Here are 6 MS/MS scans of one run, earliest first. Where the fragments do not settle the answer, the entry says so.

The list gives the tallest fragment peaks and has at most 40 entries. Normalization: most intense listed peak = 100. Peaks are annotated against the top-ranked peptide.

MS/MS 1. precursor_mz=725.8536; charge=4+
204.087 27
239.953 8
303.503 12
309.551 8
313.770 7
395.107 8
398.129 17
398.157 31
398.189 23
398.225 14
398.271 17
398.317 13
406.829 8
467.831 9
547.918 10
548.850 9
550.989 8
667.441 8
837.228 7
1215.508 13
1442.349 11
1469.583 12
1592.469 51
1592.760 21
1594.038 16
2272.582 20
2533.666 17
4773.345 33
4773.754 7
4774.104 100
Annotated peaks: none
Rank 1: none found

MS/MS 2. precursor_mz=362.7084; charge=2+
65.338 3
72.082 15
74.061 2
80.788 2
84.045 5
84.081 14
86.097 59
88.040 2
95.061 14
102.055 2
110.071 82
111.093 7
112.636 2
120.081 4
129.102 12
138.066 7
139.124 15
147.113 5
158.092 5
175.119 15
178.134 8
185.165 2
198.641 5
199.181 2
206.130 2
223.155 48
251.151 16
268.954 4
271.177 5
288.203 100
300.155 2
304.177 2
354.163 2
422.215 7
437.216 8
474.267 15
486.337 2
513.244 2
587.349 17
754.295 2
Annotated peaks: none
Rank 1: unassigned

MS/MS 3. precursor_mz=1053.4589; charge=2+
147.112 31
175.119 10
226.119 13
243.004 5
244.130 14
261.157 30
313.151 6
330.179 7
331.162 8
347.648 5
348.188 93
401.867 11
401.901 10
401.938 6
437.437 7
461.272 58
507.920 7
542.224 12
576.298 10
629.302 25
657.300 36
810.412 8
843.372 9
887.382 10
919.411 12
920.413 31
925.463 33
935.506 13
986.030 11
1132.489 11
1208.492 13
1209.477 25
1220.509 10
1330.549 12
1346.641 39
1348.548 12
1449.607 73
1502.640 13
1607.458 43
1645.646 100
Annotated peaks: none
Rank 1: not identified

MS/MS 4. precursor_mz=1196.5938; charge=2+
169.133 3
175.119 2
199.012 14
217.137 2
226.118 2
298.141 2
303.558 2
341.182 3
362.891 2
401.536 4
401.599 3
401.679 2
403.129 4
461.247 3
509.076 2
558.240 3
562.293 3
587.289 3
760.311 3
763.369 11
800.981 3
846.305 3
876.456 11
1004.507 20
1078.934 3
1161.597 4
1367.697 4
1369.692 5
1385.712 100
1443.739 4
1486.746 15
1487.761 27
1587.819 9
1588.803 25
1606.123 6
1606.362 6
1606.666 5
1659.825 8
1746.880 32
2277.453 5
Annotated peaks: none
Rank 1: unidentified

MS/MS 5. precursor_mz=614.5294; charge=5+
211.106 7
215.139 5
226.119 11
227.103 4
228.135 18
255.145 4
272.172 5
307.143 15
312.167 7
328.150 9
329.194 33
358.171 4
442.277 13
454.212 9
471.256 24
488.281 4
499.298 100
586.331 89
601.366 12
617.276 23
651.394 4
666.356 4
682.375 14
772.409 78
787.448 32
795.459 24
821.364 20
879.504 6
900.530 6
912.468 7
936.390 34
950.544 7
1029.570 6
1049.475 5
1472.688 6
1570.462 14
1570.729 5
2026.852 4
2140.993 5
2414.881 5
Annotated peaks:
| m/z | ion |
|---|---|
| 666.36 | y(11)(2+) |
Rank 1: NVHLASGWLVQM[Oxidation]EKKLHSVQPHPNFR
Confidence in the match: long shot
Close rivals: SQLGRLSALFFNIMQDQWLTYKRPR, long shot
The fragments do not clearly separate these candidates.

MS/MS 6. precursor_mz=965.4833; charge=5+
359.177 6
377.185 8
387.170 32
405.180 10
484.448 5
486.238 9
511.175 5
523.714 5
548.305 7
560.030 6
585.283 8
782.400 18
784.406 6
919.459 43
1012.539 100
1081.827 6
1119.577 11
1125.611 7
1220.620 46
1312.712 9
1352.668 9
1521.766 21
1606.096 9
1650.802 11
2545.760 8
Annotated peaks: none
Rank 1: no peptide assigned

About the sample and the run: The sample derives from Schistosoma mansoni. Sample conditions: material: esophageal fragment; time: adult, 45 days after mouse infection. Protease for the digest: trypsin.